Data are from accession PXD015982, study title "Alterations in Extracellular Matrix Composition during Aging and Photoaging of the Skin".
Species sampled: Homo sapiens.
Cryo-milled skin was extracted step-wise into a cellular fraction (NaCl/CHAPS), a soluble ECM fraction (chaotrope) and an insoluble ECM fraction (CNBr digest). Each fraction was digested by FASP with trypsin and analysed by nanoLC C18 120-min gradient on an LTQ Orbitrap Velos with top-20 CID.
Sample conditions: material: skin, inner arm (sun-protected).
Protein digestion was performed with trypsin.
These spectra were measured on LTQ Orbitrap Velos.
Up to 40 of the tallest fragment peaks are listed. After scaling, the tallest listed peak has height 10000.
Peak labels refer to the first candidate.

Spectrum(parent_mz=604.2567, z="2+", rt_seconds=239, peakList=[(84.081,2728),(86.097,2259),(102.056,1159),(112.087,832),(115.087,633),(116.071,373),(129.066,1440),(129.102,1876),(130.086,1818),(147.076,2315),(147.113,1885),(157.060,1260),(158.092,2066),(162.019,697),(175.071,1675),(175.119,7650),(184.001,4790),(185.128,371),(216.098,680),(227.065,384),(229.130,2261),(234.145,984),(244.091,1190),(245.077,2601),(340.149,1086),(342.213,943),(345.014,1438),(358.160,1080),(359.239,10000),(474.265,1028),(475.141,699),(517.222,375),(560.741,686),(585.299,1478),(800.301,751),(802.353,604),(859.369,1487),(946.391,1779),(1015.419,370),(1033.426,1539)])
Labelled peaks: 84.081 [K-NH3 immonium] | 129.102 [y1-H2O] | 130.086 [y1-NH3] | 147.076 [a2] | 147.113 [y1] | 157.060 [b2-H2O] | 175.071 [b2] | 234.145 [y2] | 244.091 [b3-H2O] | 358.160 [y7++] | 517.222 [y11++] | 560.741 [y12++] | 800.301 [b9] | 802.353 [y8] | 859.369 [y9] | 946.391 [y10] | 1015.419 [y11-H2O] | 1033.426 [y11]
Putative IDs:
* SSSSGSVGESSSK plus a sodium ion in place of a proton (+21.982 Da), site not determined [good]
Neutral mass: 1206.499 Da